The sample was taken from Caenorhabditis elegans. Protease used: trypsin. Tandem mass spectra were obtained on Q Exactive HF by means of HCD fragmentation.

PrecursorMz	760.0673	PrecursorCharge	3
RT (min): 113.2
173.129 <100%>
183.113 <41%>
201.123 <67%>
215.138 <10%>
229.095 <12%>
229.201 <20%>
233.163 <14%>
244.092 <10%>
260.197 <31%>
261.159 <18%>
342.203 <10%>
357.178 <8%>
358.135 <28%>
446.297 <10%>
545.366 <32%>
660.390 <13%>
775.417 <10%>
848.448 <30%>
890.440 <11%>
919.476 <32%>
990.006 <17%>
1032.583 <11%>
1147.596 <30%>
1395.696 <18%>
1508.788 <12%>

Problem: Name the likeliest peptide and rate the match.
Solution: VTVNNEIITFEKDN(+0.98)DVSVLK
Probability: 99%

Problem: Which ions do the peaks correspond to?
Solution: y2 = 260.197; y4 = 446.297; y5 = 545.366; y6 = 660.390; y7 = 775.417; y8 = 890.440; y10 = 1147.596; y12 = 1395.696; y13 = 1508.788; y17^2 = 990.006; b2 = 201.123; y4-NH3^2 = 215.138; b2-H2O = 183.113; a2 = 173.129; int NN = 229.095; int NE = 244.092; int NEI = 357.178; int NNE = 358.135

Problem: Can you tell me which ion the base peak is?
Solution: It is a2 at m/z 173.129: the first 2 residues (VT), charge 1+, minus CO.